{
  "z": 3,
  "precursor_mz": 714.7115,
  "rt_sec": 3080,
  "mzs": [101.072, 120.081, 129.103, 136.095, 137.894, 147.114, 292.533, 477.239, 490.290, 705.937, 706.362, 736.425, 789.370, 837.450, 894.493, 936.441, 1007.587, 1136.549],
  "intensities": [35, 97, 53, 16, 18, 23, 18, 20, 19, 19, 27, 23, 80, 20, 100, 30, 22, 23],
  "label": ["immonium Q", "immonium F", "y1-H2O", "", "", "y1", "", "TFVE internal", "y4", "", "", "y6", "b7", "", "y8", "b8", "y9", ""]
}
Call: SEKSDELFQALGTFVETLK (fairly confident, 90%)
PTMs: none | Elemental formula: C96H152N22O33 | Monoisotopic mass: 2141.0892 Da | Intensity explained: 78% | Protein's organism: Acididesulfobacillus acetoxydans | Precursor neutral mass: 2141.113 Da

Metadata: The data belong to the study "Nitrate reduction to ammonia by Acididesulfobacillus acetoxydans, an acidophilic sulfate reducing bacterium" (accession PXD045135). The sample derives from Acididesulfobacillus acetoxydans. The sample: strain: DSM 29876; material: cells; medium: anoxic basal medium with glycerol and yeast extract; time: mid-exponential phase; treatment: nitrate as electron acceptor (20 mM nitrate). The sample was digested using trypsin. Note that the data were acquired on Orbitrap Exploris 480 with HCD fragmentation.